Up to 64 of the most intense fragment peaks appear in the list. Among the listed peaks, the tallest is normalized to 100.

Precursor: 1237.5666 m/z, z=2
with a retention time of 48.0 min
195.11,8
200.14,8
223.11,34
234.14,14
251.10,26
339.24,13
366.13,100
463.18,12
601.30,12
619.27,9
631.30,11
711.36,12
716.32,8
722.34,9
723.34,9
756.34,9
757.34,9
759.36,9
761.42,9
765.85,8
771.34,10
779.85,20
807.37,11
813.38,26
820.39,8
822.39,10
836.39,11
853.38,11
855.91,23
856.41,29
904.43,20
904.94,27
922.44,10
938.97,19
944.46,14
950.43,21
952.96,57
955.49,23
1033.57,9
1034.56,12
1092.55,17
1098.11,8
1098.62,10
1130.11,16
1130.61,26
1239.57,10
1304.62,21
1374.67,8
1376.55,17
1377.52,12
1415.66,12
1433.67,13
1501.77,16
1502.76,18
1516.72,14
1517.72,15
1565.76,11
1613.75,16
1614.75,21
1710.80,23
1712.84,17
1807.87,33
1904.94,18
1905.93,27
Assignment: not identified

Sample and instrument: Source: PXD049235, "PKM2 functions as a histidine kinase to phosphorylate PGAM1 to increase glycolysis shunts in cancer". The origin of the sample is Homo sapiens. The study asks how PGAM1 activity is upregulated in tumour cells and shows that PKM2 acts as a histidine kinase that phosphorylates PGAM1 at H11, which requires prior Src-mediated Y119 phosphorylation. Experimental condition: strain: A549; material: cells; extract: PGAM1 immunoprecipitate, in-gel digest. The peptides result from digestion with trypsin. Mass spectrometer Q Exactive HF, fragmentation HCD.